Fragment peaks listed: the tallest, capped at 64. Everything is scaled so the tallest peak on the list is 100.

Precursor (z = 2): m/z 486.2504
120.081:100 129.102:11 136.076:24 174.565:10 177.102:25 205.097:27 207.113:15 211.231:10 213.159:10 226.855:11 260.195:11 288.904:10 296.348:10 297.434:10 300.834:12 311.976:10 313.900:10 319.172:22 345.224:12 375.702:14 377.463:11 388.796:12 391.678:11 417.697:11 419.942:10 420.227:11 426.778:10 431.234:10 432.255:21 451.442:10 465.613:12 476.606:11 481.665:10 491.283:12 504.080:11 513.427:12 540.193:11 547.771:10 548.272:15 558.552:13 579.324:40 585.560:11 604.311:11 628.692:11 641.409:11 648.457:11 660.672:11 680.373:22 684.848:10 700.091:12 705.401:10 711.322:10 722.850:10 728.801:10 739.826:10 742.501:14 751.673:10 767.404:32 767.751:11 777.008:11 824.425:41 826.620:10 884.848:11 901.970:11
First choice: FGSTFLGSR
Posterior probability: 99%
Competing matches: none
PTMs: none
Elemental formula: C44H66N12O13
Mass error: -1.0 ppm
Share of listed intensity explained: 35%
Backbone bonds with an ion: 6 of 8
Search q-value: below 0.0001
Protein: Peptidase M20 dimerisation domain-containing protein (CHLRE_13g580700v5, A0A2K3D0D6)
Position in protein: 215-223
Taxon: Chlamydomonas reinhardtii
Observed mass: 970.486 Da
Fragment matches:
120.081	immonium F
824.425	y8
579.324	y5
767.404	y7
205.097	b2
177.102	a2
319.172	y3
680.373	y6
432.255	y4

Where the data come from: Species: Chlamydomonas reinhardtii. Experimental condition: material: soluble secretome of mating gametes; extract: SDS-PAGE gel slice, tryptic digest. The digesting enzyme was trypsin. Instrument: Orbitrap Fusion.